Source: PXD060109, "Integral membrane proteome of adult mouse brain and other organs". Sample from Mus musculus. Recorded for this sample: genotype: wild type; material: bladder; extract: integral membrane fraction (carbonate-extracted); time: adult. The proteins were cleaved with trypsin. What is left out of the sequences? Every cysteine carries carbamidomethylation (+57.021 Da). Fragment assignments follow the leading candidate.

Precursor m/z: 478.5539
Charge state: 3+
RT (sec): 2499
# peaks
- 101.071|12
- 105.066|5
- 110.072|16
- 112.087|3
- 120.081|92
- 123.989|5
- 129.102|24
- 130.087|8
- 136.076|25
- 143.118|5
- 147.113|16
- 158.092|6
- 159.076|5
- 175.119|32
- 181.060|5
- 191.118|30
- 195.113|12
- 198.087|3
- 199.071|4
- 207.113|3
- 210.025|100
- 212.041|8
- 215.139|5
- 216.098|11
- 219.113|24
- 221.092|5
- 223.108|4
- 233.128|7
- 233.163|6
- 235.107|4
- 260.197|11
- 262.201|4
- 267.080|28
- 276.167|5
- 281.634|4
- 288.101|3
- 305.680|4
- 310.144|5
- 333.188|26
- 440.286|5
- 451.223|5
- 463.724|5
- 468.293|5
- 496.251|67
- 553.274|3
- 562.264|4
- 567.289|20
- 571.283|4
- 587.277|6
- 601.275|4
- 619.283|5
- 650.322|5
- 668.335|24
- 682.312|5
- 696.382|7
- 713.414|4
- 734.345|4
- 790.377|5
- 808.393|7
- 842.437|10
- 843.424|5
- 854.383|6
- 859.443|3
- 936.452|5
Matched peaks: immonium F 120.081; y4 496.251; y1 175.119; a2 191.118; y3 333.188; immonium Y 136.076; y6 668.335; b2 219.113; y5 567.289; immonium Q 101.071; int SQ 216.098; y8-CH4SO 808.393; y1-NH3 158.092; y8-H2O 854.383; b6 619.283; y6-H2O 650.322; y9-CH4SO 936.452; int YG 221.092; y2 276.167; int AS 159.076; b6-H2O 601.275; int AY 235.107; b5 562.264; int SQ-H2O 198.087; int AY-CO 207.113; immonium R-NH3 112.087
Putative peptide: FASQQGM[+15.9949]TAYGTR
Assignment confidence: 0.99
Mods: oxidation on M7
Chemical formula: C60H92N18O21S
Calculated mass: 1432.6405 Da
Precursor mass error: -0.4 ppm
Share of listed intensity explained: 54%
Bond coverage: 9 of 12
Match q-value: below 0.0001
Source protein: Calponin-1 (Cnn1, Q08091)
Precursor neutral mass: 1432.640 Da
Order not fixed by the main ion series: F1-A2, S3-Q5